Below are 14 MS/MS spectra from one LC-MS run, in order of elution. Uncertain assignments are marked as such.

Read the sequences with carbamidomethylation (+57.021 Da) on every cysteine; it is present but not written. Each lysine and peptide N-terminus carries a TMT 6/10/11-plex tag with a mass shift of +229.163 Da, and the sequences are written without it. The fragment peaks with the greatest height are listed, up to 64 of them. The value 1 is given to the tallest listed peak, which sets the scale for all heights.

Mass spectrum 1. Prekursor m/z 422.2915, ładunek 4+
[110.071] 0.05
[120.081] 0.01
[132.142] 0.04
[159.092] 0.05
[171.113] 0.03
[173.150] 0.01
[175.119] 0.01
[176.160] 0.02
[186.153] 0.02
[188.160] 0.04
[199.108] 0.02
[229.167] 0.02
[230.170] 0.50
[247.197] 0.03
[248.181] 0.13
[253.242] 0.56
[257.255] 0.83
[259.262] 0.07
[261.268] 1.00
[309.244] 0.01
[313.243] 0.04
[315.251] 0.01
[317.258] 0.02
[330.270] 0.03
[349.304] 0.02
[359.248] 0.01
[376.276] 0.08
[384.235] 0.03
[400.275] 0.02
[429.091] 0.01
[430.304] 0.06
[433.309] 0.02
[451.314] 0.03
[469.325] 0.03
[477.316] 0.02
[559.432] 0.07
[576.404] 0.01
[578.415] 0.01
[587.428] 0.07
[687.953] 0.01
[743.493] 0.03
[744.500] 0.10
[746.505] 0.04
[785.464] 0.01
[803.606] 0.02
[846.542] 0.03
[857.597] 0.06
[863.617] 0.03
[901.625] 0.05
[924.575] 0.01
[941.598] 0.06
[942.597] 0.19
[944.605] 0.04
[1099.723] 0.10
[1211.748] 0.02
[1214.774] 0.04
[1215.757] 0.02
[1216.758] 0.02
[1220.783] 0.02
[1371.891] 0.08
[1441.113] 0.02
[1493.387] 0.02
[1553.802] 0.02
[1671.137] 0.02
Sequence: KPTPAKK
Match confidence: more likely than not
Runners-up: none close
Peak labels: 230.170 tag ion; 359.248 y(1)-NH3; 376.276 y(1); 451.314 y(4) 2+; 477.316 b(5) 2+; 559.432 a(1); 587.428 b(1); 901.625 y(4); 1099.723 y(6)

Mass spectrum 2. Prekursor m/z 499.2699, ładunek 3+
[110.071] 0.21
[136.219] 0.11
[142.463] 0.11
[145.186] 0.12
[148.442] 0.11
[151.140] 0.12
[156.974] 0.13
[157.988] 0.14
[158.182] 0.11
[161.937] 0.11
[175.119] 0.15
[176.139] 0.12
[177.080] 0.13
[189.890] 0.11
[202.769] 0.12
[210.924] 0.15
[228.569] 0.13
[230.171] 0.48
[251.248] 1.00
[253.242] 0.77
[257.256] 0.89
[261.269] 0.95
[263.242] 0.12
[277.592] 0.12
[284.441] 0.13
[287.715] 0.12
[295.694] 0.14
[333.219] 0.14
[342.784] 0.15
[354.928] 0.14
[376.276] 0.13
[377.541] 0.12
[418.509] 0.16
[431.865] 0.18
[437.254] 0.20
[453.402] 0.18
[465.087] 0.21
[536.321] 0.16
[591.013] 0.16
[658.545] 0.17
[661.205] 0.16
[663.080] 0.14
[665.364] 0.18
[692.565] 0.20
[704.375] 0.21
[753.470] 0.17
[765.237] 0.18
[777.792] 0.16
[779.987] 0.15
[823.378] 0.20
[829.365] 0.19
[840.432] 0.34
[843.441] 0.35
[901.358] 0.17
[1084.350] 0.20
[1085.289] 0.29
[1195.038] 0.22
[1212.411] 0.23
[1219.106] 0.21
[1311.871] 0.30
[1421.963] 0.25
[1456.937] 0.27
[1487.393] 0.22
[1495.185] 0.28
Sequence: none found

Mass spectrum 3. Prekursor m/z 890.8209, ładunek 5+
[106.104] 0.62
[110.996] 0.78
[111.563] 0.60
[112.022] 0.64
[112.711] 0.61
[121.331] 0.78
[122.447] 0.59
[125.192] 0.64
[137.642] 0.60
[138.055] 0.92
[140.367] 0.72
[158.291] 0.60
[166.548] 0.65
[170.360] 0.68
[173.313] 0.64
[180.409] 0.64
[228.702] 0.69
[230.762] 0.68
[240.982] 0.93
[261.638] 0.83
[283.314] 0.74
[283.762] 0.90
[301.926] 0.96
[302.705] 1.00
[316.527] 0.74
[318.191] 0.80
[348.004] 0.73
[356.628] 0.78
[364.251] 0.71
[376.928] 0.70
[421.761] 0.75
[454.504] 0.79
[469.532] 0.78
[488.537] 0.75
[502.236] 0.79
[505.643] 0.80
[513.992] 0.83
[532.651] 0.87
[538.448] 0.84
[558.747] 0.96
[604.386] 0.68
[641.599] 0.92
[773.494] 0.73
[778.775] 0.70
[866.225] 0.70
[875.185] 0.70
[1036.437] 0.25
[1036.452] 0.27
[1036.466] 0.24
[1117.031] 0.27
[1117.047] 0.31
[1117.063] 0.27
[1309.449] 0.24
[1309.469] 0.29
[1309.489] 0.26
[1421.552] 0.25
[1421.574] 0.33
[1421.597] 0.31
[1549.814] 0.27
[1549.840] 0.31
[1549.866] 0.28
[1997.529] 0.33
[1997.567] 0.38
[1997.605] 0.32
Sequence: none found

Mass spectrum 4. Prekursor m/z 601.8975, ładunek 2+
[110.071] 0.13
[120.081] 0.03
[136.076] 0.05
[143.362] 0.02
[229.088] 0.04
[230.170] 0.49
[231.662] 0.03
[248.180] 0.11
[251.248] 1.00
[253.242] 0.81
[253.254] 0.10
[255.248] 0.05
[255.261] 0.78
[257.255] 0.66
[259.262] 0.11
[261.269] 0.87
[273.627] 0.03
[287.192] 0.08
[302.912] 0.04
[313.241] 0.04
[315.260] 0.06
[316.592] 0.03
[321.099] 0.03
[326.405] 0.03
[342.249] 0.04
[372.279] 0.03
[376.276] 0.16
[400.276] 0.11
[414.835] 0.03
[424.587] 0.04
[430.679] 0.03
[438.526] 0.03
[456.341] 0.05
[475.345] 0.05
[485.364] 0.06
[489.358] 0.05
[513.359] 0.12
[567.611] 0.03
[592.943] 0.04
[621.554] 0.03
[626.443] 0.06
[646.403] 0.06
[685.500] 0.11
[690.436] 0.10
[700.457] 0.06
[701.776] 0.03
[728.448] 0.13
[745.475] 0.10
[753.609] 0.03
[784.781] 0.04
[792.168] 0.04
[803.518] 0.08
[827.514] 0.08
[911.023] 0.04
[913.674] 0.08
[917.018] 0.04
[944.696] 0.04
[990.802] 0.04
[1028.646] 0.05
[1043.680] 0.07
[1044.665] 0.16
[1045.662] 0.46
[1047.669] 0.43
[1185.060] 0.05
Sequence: no peptide assigned

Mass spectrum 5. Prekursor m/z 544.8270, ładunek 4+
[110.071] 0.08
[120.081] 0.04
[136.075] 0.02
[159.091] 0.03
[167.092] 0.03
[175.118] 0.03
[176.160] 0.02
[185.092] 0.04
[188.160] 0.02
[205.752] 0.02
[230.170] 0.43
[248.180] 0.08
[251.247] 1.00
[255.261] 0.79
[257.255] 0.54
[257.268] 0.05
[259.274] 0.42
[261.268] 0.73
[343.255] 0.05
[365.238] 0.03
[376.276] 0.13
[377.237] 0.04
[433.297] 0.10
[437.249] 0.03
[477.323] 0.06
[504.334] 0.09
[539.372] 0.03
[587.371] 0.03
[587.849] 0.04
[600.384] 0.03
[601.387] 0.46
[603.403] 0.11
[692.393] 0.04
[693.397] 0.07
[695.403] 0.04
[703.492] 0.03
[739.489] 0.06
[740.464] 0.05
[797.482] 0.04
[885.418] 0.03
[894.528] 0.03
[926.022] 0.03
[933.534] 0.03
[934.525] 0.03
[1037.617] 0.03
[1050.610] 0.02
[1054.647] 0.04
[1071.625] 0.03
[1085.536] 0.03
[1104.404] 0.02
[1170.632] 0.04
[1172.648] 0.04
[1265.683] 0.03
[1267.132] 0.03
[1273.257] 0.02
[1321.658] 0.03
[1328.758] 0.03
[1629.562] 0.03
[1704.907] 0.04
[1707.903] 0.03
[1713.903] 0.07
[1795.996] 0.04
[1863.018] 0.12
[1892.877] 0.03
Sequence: FKDWSPSLRPAGK
Match confidence: highly likely
Runners-up: none close
PTMs: only the fixed ones | Monoisotopic mass: 2175.2773 Da
Peak labels: 120.081 imm. F; 159.091 imm. W; 230.170 tag ion; 376.276 y(1); 377.237 b(1); 433.297 y(2); 504.334 y(3); 601.387 y(4); 740.464 y(5)-NH3; 1054.647 y(8)

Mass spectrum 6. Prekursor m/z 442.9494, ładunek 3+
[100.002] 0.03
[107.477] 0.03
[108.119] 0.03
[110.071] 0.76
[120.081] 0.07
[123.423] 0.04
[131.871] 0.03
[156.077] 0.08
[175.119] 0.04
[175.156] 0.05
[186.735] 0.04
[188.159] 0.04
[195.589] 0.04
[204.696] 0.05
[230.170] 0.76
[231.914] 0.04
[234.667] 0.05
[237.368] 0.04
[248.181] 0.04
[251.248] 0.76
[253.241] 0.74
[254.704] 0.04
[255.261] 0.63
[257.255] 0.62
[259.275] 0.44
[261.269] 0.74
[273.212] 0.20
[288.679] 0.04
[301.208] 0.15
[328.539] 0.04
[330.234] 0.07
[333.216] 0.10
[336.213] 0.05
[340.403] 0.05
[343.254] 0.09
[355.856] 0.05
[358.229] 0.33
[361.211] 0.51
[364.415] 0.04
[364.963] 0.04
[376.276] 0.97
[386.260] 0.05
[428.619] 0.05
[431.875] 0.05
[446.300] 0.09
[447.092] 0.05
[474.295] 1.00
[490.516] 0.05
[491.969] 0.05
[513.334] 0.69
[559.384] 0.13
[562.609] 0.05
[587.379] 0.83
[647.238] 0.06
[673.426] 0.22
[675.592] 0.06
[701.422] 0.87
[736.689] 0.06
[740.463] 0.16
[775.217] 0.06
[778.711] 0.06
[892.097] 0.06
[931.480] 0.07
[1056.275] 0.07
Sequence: MLLNLHK
Match confidence: highly likely
Runners-up: none close
PTMs: only the fixed ones | Monoisotopic mass: 1325.8259 Da
Peak labels: 110.071 imm. H; 230.170 tag ion; 333.216 a(1); 361.211 b(1); 376.276 y(1); 446.300 a(2); 474.295 b(2); 513.334 y(2); 559.384 a(3); 587.379 b(3); 673.426 a(4); 701.422 b(4); 740.463 y(4)

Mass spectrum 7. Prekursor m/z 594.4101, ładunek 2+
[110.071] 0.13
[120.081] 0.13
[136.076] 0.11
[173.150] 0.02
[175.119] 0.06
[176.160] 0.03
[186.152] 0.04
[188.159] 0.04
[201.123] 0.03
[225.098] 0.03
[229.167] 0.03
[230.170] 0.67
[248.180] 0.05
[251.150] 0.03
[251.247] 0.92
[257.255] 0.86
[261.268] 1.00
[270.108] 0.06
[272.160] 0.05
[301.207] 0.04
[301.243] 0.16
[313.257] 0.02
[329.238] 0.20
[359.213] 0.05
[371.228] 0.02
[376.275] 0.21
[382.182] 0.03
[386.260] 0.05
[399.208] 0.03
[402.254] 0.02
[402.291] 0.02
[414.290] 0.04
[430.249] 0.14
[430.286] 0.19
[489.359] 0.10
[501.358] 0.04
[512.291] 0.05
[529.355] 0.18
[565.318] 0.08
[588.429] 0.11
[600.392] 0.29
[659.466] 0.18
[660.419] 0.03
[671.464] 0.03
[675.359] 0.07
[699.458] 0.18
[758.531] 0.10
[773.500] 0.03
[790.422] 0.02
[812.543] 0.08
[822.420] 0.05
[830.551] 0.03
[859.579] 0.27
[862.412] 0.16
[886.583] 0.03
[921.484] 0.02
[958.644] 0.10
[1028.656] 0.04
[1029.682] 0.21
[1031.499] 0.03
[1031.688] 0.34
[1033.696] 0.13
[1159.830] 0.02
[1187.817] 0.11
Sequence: VTVAVLK
Match confidence: highly likely
Runners-up: none close
PTMs: only the fixed ones | Monoisotopic mass: 1186.8055 Da
Peak labels: 230.170 tag ion; 272.160 int(TVA); 301.243 a(1); 329.238 b(1); 371.228 int(TVAV); 376.275 y(1); 402.291 a(2); 430.286 b(2); 489.359 y(2); 501.358 a(3); 529.355 b(3); 588.429 y(3); 600.392 b(4); 659.466 y(4); 671.464 a(5); 699.458 b(5); 758.531 y(5); 812.543 b(6); 859.579 y(6); 1187.817 precursor

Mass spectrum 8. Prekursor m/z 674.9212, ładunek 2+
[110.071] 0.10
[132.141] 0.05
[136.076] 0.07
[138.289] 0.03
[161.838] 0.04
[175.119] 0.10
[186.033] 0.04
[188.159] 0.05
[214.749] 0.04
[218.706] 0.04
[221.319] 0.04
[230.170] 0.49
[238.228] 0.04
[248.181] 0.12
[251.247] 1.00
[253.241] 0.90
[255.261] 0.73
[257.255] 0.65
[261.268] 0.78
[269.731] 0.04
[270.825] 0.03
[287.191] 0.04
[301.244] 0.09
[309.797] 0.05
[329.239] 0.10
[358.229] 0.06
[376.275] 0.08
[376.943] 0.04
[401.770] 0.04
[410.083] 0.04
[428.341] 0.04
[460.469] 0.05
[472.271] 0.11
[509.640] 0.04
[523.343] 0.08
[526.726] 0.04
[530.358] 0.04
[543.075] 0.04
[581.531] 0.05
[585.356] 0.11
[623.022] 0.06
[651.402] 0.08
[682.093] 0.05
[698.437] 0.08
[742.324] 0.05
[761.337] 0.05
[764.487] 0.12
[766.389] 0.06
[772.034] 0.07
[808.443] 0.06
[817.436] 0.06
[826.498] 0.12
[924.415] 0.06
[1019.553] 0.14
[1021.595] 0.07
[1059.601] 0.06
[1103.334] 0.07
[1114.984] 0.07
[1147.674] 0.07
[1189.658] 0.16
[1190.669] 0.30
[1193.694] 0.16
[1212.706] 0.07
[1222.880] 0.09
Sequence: QNLLQFK
Match confidence: more likely than not
Runners-up: none close
Peak labels: 230.170 tag ion; 358.229 b(1); 376.275 y(1); 472.271 b(2); 523.343 y(2); 585.356 b(3); 651.402 y(3); 698.437 b(4); 764.487 y(4); 826.498 b(5)

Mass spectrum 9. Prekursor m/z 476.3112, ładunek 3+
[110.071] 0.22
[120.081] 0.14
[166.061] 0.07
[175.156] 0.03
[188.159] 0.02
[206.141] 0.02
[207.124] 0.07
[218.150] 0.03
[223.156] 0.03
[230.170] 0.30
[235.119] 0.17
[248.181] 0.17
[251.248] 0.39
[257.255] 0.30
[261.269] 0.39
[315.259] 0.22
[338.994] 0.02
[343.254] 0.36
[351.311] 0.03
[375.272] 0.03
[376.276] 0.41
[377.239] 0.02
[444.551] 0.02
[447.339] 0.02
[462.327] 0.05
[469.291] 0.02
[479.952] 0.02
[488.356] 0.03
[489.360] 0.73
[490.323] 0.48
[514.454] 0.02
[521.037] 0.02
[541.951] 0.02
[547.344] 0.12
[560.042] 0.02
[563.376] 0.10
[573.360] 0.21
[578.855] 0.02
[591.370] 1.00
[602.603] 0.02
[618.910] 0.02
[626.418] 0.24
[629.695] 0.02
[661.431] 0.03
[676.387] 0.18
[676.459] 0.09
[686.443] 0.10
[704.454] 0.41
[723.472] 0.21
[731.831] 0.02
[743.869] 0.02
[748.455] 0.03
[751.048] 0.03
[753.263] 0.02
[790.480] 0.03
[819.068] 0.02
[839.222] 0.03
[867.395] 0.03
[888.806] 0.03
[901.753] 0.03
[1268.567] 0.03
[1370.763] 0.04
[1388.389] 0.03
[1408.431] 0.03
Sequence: IFTLPHLK
Match confidence: highly likely
Runners-up: none close
PTMs: only the fixed ones | Monoisotopic mass: 1425.9114 Da
Peak labels: 110.071 imm. H; 120.081 imm. F; 207.124 int(PH-CO); 230.170 tag ion; 235.119 int(PH); 315.259 a(1); 343.254 b(1); 376.276 y(1); 462.327 a(2); 489.360 y(2); 490.323 b(2); 563.376 a(3); 573.360 b(3)-H2O; 591.370 b(3); 626.418 y(3); 676.459 a(4); 686.443 b(4)-H2O; 704.454 b(4); 723.472 y(4)

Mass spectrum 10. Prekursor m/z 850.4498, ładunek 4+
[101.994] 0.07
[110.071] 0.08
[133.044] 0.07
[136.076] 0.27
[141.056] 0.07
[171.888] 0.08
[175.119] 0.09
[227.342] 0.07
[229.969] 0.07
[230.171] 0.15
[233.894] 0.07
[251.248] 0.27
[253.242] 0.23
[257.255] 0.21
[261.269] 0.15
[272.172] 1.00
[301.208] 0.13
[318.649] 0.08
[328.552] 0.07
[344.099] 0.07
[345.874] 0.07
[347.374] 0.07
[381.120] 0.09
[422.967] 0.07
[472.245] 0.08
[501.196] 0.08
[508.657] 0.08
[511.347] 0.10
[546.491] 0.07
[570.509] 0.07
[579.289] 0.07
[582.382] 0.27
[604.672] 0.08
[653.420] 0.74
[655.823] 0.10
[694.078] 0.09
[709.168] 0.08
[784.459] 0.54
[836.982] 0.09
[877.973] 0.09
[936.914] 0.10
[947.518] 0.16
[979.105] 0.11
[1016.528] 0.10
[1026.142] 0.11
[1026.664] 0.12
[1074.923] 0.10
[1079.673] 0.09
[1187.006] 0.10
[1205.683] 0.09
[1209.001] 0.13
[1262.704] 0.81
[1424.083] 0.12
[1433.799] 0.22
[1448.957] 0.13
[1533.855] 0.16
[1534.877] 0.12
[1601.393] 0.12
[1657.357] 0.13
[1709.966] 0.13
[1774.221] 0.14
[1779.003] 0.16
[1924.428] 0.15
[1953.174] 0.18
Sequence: APIAAMYSSPGPCYGLPGLVGQKTHDPR
Match confidence: highly likely
Runners-up: none close
PTMs: only the fixed ones | Monoisotopic mass: 3397.7681 Da
Peak labels: 110.071 imm. H; 133.044 imm. C(cam); 136.076 imm. Y; 175.119 y(1); 230.171 tag ion; 272.172 y(2); 301.208 b(1); 381.120 int(CYG); 511.347 b(3); 582.382 b(4); 653.420 b(5); 784.459 b(6); 947.518 b(7)

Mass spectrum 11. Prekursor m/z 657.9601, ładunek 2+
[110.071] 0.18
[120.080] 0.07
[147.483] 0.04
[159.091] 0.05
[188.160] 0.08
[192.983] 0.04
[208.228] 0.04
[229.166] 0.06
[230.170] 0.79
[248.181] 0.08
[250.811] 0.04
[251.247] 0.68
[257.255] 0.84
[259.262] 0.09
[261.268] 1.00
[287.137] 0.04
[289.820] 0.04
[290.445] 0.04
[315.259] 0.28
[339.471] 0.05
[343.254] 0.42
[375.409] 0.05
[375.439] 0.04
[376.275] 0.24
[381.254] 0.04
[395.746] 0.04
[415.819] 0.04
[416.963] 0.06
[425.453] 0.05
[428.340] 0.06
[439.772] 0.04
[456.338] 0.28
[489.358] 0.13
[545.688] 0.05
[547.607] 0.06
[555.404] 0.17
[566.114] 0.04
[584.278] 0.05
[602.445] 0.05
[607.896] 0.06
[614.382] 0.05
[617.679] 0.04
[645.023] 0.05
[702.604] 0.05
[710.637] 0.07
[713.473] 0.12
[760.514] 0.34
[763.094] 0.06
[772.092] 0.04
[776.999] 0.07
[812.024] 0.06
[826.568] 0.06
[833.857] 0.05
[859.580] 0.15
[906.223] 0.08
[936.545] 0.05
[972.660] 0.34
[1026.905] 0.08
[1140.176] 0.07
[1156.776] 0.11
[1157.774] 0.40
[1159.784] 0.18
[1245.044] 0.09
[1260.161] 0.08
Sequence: IIVTGILK
Match confidence: more likely than not
Runners-up: none close
Peak labels: 230.170 tag ion; 315.259 a(1); 343.254 b(1); 376.275 y(1); 428.340 a(2); 456.338 b(2); 489.358 y(2); 555.404 b(3); 602.445 y(3); 713.473 b(5); 760.514 y(5); 826.568 b(6); 859.580 y(6); 972.660 y(7)

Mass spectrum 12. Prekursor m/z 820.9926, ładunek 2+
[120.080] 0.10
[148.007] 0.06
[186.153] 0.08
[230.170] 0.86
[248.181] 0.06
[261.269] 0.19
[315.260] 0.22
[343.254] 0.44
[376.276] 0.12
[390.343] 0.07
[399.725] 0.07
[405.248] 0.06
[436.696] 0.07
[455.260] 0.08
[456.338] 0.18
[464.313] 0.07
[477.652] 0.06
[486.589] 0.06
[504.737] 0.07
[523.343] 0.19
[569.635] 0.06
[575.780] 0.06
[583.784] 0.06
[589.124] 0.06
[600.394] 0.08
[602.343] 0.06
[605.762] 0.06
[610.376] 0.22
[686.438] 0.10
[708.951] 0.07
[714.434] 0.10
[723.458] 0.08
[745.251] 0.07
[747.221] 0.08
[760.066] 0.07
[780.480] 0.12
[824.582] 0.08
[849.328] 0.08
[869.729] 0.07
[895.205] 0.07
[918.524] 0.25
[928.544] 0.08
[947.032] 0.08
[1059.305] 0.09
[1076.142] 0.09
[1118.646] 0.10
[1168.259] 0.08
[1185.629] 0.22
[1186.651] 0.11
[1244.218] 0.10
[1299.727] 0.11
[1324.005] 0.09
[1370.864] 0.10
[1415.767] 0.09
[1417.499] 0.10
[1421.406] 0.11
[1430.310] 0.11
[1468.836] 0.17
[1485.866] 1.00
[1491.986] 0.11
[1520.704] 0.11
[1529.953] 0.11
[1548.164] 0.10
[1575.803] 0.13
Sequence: IIERFTEFK
Match confidence: about even
Runners-up: none close
Peak labels: 120.080 imm. F; 230.170 tag ion; 315.260 a(1); 343.254 b(1); 376.276 y(1); 456.338 b(2); 523.343 y(2); 1118.646 b(7)

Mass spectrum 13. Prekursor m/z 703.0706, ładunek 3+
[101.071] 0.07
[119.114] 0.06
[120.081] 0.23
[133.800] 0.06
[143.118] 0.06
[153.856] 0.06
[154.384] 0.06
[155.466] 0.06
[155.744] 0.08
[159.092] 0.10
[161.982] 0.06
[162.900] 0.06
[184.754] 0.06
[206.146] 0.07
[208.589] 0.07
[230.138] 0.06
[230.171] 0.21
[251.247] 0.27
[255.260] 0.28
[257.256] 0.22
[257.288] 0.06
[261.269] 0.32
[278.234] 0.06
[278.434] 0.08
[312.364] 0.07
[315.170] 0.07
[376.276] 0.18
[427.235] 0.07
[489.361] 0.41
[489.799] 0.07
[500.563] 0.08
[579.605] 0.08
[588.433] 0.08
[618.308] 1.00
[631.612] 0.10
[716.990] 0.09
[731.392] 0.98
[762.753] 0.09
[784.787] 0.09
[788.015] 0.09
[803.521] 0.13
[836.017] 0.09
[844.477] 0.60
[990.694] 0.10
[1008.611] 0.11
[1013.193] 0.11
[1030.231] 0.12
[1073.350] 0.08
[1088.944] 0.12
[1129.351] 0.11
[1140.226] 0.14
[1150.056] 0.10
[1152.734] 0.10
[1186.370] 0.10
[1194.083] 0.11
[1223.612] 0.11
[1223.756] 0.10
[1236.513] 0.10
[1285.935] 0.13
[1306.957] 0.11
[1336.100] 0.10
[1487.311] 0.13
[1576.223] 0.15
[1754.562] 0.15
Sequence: SWDLLQQGFTNVLK
Match confidence: highly likely
Runners-up: none close
PTMs: only the fixed ones | Monoisotopic mass: 2106.1879 Da
Peak labels: 101.071 imm. Q; 120.081 imm. F; 159.092 imm. W; 230.171 tag ion; 376.276 y(1); 489.361 y(2); 588.433 y(3); 618.308 b(3); 731.392 b(4); 803.521 y(5); 844.477 b(5)

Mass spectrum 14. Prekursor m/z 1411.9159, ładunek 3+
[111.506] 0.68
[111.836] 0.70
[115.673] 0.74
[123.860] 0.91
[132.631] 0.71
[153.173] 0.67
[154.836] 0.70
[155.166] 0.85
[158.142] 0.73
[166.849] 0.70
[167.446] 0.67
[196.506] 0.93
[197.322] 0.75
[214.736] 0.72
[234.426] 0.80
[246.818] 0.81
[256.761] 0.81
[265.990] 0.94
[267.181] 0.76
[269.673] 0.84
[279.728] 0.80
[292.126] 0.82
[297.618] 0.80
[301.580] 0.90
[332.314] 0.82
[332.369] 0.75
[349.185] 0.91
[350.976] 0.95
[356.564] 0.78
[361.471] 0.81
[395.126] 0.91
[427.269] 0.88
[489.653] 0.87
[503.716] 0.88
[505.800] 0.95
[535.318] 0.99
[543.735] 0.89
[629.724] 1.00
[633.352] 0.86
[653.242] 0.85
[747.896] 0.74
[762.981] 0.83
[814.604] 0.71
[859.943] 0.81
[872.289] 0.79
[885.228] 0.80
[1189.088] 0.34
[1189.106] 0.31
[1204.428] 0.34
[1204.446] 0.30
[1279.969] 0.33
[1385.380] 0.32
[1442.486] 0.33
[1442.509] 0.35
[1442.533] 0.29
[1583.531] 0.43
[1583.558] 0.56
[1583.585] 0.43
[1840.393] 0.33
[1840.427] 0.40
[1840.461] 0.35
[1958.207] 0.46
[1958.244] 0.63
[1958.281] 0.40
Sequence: unassigned

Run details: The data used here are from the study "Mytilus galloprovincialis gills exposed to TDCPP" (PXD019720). Sample organism: Mytilus galloprovincialis. Sample conditions: run type: fraction series; material: gills; mixed conditions: control, solvent control (acetone) and TDCPP 10 µg/L at 7 and 28 days; extract: high pH reversed-phase peptide fraction; fraction: fraction 8. The proteins underwent trypsin digestion. Tandem mass spectra were obtained on LTQ Orbitrap Elite.